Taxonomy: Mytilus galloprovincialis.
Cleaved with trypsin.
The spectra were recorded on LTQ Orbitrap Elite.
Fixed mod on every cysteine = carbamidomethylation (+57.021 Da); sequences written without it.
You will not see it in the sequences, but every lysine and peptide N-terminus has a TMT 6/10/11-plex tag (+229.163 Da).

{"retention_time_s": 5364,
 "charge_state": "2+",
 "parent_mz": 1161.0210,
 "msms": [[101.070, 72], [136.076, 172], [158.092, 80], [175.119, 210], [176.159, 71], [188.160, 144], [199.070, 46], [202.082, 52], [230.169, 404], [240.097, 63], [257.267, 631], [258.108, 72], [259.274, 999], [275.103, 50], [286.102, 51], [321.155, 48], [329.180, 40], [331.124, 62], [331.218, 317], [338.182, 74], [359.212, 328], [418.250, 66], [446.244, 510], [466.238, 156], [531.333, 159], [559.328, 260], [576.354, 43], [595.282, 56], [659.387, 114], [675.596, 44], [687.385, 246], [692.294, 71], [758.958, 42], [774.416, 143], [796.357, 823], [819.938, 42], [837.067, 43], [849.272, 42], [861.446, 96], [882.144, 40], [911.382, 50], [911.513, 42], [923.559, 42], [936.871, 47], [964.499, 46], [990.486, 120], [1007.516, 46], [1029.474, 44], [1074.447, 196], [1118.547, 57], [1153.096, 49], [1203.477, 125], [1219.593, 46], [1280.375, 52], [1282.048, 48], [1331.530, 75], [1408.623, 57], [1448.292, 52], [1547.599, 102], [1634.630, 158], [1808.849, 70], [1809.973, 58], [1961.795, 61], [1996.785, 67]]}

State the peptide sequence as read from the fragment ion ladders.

The neutral mass of the precursor (m/z 1161.0210, 2+) is 2320.027 Da.

y series, C-terminal end first, starting from the mass of water plus a proton (19.018):
y1 175.119: +156.101 = R
y2 338.182: +163.063 = Y
y3 466.238: +128.056 = Q
y4 595.282: +129.044 = E
y6 796.357: +201.075 = a gap that could be N + S
y7 911.382: +115.025 = D
y8 1074.447: +163.065 = Y
y9 1203.477: +129.030 = E
y10 1331.530: +128.053 = Q
y12 1547.599: +216.069 = a gap that could be D + T, or E + S
y13 1634.630: +87.031 = S
Gap between the last y ion and the whole peptide (MH+): 686.40 = an open gap

Stepping through the b ions from the N-terminus, beginning from a proton (1.007):
b1 359.212: +358.205 = E with the terminal +229.16
b2 446.244: +87.032 = S
b3 559.328: +113.084 = L/I
b4 687.385: +128.057 = Q
b5 774.416: +87.031 = S
b6 861.446: +87.030 = S
b7 990.486: +129.040 = E
b8 1118.547: +128.061 = Q

Putting the steps together: ESLQSSEQEYD[gap 201.075]EQYR. This is not a full sequence. L is written for L/I.

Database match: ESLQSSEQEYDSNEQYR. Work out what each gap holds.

- SN: calculated 201.075, observed 201.075
The whole peptide comes to 2320.029 Da, against 2320.027 measured.

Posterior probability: 0.99
Peak labels:
- 101.070: imm(Q)
- 136.076: imm(Y)
- 158.092: y1-NH3
- 175.119: y1
- 202.082: internal SN
- 230.169: intact tag
- 240.097: internal EQ-H2O
- 258.108: internal EQ
- 321.155: y2-NH3
- 329.180: internal SLQ
- 331.124: internal SNE
- 331.218: a1
- 338.182: y2
- 359.212: b1
- 418.250: a2
- 446.244: b2
- 466.238: y3
- 531.333: a3
- 559.328: b3
- 595.282: y4
- 659.387: a4
- 687.385: b4
- 692.294: y5-NH3
- 774.416: b5
- 796.357: y6
- 861.446: b6
- 911.382: y7
- 990.486: b7
- 1074.447: y8
- 1118.547: b8
- 1203.477: y9
- 1331.530: y10
- 1547.599: y12
- 1634.630: y13